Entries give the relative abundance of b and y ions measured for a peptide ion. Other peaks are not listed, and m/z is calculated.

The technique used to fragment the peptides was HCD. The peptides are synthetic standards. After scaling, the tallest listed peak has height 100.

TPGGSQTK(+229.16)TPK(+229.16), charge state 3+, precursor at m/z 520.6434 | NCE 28
199.108 = 14 [b2+]; 256.129 = 5 [b3+]; 313.151 = 5 [b4+]; 376.276 = 3 [y1+]; 466.321 = 12 [y4++]; 473.328 = 51 [y2+];
493.777 = 25 [b8++]; 516.845 = 31 [y5++]; 528.241 = 2 [b6+]; 544.301 = 37 [b9++]; 574.376 = 17 [y3+]; 580.874 = 18 [y6++];
624.390 = 14 [y7++]; 652.901 = 22 [y8++]; 681.411 = 100 [y9++]; 729.938 = 12 [y10++]

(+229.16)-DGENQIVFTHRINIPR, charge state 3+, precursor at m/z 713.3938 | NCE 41
175.119 = 62 [y1+]; 272.172 = 49 [y2+]; 345.197 = 33 [b1+]; 384.746 = 4 [y6++]; 385.256 = 11 [y3+]; 402.219 = 27 [b2+];
453.275 = 11 [y7++]; 499.299 = 17 [y4+]; 503.799 = 4 [y8++]; 531.261 = 64 [b3+]; 577.333 = 6 [y9++]; 612.383 = 30 [y5+];
626.867 = 5 [y10++]; 645.304 = 56 [b4+]; 683.409 = 4 [y11++]; 763.899 = 8 [b11++]; 768.484 = 2 [y6+]; 773.363 = 100 [b5+];
804.460 = 7 [y13++]; 820.441 = 2 [b12++]; 877.463 = 14 [b13++]; 886.447 = 29 [b6+]; 897.492 = 21 [y15++]; 982.531 = 7 [b15++];
985.515 = 14 [b7+]; 1132.584 = 3 [b8+]

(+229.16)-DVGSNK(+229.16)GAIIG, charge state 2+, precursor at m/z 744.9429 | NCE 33
189.123 = 1 [y2+]; 345.197 = 18 [b1+]; 444.266 = 9 [b2+]; 501.287 = 3 [b3+]; 530.314 = 10 [b6++]; 558.824 = 9 [b7++];
588.319 = 2 [b4+]; 594.343 = 59 [b8++]; 650.885 = 100 [b9++]; 702.362 = 3 [b5+]; 707.427 = 67 [b10++]; 787.524 = 2 [y6+];
901.567 = 2 [y7+]; 1045.620 = 6 [y9+]; 1144.689 = 6 [y10+]

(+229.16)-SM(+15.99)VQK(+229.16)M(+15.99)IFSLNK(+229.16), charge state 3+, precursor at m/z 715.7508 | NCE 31
317.202 = 25 [b1+]; 376.276 = 38 [y1+]; 464.238 = 12 [b2+]; 490.319 = 38 [y2+]; 524.815 = 25 [b5++]; 598.333 = 38 [b6++];
603.403 = 38 [y3+]; 654.875 = 50 [b7++]; 690.435 = 75 [y4+]; 727.944 = 12 [y8++]; 728.409 = 50 [b8++]; 771.925 = 25 [b9++];
791.973 = 25 [y9++]; 828.467 = 12 [b10++]; 837.503 = 100 [y5+]; 950.587 = 25 [y6+]

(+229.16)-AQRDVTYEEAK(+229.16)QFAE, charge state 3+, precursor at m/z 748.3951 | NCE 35
148.060 = 23 [y1+]; 219.098 = 22 [y2+]; 293.187 = 10 [b3++]; 301.207 = 11 [b1+]; 350.701 = 100 [b4++]; 366.166 = 6 [y3+];
400.235 = 12 [b5++]; 450.759 = 19 [b6++]; 494.225 = 4 [y4+]; 532.290 = 16 [b7++]; 585.367 = 4 [b3+]; 596.812 = 56 [b8++];
661.333 = 52 [b9++]; 696.852 = 20 [b10++]; 700.394 = 17 [b4+]; 799.462 = 4 [b5+]; 851.482 = 16 [y5+]; 875.480 = 18 [b11++];
900.510 = 4 [b6+]; 922.520 = 24 [y6+]; 939.510 = 14 [b12++]; 971.989 = 6 [y14++]; 1013.044 = 4 [b13++]; 1048.562 = 2 [b14++];
1051.562 = 13 [y7+]; 1063.573 = 3 [b7+]; 1180.605 = 6 [y8+]; 1192.616 = 5 [b8+]; 1321.659 = 3 [b9+]; 1343.668 = 2 [y9+];
1392.696 = 2 [b10+]; 1444.716 = 2 [y10+]

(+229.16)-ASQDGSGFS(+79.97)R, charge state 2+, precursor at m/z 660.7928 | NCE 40
175.119 = 80 [y1+]; 301.207 = 33 [b1+]; 388.239 = 18 [b2+]; 516.298 = 21 [b3+]; 631.325 = 100 [b4+]; 688.346 = 19 [b5+];
775.378 = 20 [b6+]; 832.400 = 36 [b7+]; 979.468 = 6 [b8+]

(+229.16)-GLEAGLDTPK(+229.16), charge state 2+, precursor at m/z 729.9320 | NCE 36
287.192 = 14 [b1+]; 376.276 = 28 [y1+]; 400.276 = 17 [b2+]; 473.328 = 60 [y2+]; 529.318 = 41 [b3+]; 574.376 = 72 [y3+];
600.355 = 22 [b4+]; 657.377 = 18 [b5+]; 689.403 = 11 [y4+]; 770.461 = 13 [b6+]; 802.487 = 5 [y5+]; 859.509 = 17 [y6+];
885.488 = 100 [b7+]; 930.546 = 16 [y7+]; 986.536 = 27 [b8+]; 1059.588 = 10 [y8+]; 1172.672 = 3 [y9+]

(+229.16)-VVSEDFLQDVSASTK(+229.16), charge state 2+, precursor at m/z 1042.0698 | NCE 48
329.239 = 100 [b1+]; 376.276 = 22 [y1+]; 428.307 = 37 [b2+]; 477.323 = 14 [y2+]; 515.339 = 17 [b3+]; 564.355 = 13 [y3+];
635.393 = 7 [y4+]; 644.382 = 11 [b4+]; 722.425 = 11 [y5+]; 759.409 = 67 [b5+]; 821.493 = 4 [y6+]; 906.477 = 13 [b6+];
1019.561 = 4 [b7+]; 1262.647 = 5 [b9+]